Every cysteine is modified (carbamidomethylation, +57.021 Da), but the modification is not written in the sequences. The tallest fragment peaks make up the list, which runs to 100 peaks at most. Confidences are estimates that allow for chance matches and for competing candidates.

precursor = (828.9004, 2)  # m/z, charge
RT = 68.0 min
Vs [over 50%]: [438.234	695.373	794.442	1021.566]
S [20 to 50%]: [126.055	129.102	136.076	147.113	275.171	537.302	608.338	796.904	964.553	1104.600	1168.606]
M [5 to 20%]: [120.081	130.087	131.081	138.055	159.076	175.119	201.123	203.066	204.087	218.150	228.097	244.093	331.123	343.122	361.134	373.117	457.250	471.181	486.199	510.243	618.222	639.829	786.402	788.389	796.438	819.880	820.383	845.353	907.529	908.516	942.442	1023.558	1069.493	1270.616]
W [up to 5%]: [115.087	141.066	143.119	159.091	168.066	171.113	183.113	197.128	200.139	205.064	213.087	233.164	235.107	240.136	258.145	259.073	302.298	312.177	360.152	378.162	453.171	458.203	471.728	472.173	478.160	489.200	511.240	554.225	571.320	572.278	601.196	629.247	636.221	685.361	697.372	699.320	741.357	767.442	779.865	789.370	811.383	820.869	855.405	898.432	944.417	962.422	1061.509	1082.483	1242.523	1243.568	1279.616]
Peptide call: GTSDQM[Oxidation]GGIVSAVYGAK - 99%
Mods: oxidation on M6; Formula: C69H113N19O26S; Matched intensity: 68%; Order not fixed by the main ion series: G1-T2, S3-D4
Assigned peaks: 147.113: y1 | 218.150: y2 | 275.171: y3 | 438.234: y4 | 537.302: y5 | 608.338: y6 | 695.373: y7 | 794.442: y8 | 907.529: y9 | 964.553: y10 | 1021.566: y11 | 1168.606: y12 | 159.076: b2 | 361.134: b4 | 489.200: b5 | 636.221: b6 | 962.422: b10 | 129.102: y1-H2O | 130.087: y1-NH3 | 200.139: y2-H2O | 201.123: y2-NH3 | 258.145: y3-NH3 | 1104.600: y12-CH4SO | 639.829: y13-H2O++ | 741.357: y15-NH3++ | 141.066: b2-H2O | 228.097: b3-H2O | 343.122: b4-H2O | 471.181: b5-H2O | 472.173: b5-NH3 | 618.222: b6-H2O | 629.247: b7-CH4SO | 845.353: b9-H2O | 944.417: b10-H2O | 131.081: a2 | 820.383: p-NH3++ | 143.119: internal GI-CO | 171.113: internal GI | 203.066: internal SD | 205.064: internal M[Oxidation]G | 244.093: internal DQ | 331.123: internal SDQ | 478.160: internal SDQM[Oxidation] | 136.076: Imm-Y

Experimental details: Peptides were generated by digestion with trypsin.